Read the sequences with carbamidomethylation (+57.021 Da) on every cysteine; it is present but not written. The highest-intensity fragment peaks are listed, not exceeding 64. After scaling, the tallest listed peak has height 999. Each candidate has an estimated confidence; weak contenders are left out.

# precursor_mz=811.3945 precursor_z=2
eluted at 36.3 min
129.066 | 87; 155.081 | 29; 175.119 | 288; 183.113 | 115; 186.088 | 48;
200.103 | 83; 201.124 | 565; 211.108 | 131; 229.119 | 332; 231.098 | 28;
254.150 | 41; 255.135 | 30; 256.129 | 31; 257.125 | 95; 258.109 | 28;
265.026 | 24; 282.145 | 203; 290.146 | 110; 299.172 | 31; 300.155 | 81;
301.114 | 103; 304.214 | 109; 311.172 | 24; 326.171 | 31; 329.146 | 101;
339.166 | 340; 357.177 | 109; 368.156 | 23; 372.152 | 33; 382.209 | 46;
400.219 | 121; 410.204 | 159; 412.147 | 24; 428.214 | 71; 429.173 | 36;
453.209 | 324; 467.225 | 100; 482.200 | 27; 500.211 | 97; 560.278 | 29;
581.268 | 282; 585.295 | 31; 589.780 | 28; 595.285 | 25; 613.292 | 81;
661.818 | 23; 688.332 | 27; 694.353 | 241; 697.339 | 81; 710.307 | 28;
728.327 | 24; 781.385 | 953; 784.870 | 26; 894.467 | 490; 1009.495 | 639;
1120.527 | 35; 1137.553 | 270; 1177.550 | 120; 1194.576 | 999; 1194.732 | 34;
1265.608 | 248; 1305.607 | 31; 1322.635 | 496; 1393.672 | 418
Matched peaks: 175.119 (y1), 290.146 (y2), 453.209 (y3), 581.268 (y4), 694.353 (y5), 781.385 (y6), 894.467 (y7), 1009.495 (y8), 1137.553 (y9), 1194.576 (y10), 1265.608 (y11), 1322.635 (y12), 661.818 (y12^2), 1393.672 (y13), 697.339 (y13^2), 229.119 (b2), 300.155 (b3), 357.177 (b4), 428.214 (b5), 613.292 (b7), 728.327 (b8), 1120.527 (y9-NH3), 560.278 (y9-H2O^2), 1177.550 (y10-NH3), 1305.607 (y12-NH3), 688.332 (y13-H2O^2), 211.108 (b2-H2O), 282.145 (b3-H2O), 339.166 (b4-H2O), 410.204 (b5-H2O), 467.225 (b6-H2O), 595.285 (b7-H2O), 710.307 (b8-H2O), 201.124 (a2), 400.219 (a5), 585.295 (a7), 129.066 (internal AG), 186.088 (internal GQ), 200.103 (internal AGA), 257.125 (internal AGQ), 299.172 (internal VAGA), 301.114 (internal GQD), 372.152 (internal AGQD)
Sequence: EVAGAGQDISLQYDR (prob. 99%)
Theoretical neutral mass: 1620.7744 Da
Source protein: Valine--tRNA ligase (valS, Q55522)
Neutral mass: 1620.774 Da

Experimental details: Species: Synechocystis sp. PCC 6803 substr. GT-I. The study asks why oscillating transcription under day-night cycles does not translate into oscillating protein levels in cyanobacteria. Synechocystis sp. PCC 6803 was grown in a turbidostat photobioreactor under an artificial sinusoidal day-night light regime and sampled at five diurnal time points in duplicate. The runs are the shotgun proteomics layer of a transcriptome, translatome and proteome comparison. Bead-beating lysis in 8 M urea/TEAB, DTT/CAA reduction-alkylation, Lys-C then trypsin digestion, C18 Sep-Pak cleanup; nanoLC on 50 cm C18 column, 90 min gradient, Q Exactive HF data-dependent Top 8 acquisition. Sample conditions: strain: PCC 6803 substrain GT-I; material: cells; medium: BG-11; setting: turbidostat photobioreactor, artificial day-night light regime, 7% CO2. Proteins were digested with trypsin. Which instrument and fragmentation? Q Exactive HF and HCD.